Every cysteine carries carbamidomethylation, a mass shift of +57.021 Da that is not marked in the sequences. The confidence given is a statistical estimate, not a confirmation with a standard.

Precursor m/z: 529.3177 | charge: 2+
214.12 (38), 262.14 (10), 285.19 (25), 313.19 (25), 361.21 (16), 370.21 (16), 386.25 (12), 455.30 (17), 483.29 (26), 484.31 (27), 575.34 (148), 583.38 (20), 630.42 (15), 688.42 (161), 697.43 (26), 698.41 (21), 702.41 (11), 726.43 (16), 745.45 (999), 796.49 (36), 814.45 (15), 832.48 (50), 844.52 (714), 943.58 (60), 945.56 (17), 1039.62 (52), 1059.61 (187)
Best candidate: GGVVGIK[hydroxyisobutyryl]VDK, 90%
Modified residues: hydroxyisobutyrylation on K7
Elemental formula: C47H84N12O15
Calculated monoisotopic mass: 1056.6179 Da
Error: +2.8 ppm
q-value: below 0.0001
Stretches of unproven order: D9-K10
Fragment assignments:
214.12 38 b3
262.14 10 y2
285.19 25 a4
313.19 25 b4
361.21 16 y3
370.21 16 b5
386.25 12 ?
455.30 17 a6
483.29 26 b6
484.31 27 internal VGIK[hydroxyisobutyryl]
575.34 148 y4
583.38 20 ?
630.42 15 ?
688.42 161 y5
697.43 26 b7
698.41 21 ?
702.41 11 ?
726.43 16 ?
745.45 999 y6
796.49 36 b8
814.45 15 ?
832.48 50 ?
844.52 714 y7
943.58 60 y8
945.56 17 ?
1039.62 52 ?
1059.61 187 ?

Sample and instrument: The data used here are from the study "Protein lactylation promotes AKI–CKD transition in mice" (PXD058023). Species: Mus musculus. Sample conditions: material: kidney. Peptides were generated by digestion with trypsin. Which instrument? timsTOF Pro. Fragment peaks have been charge-reduced to 1+ wherever their charge could be determined.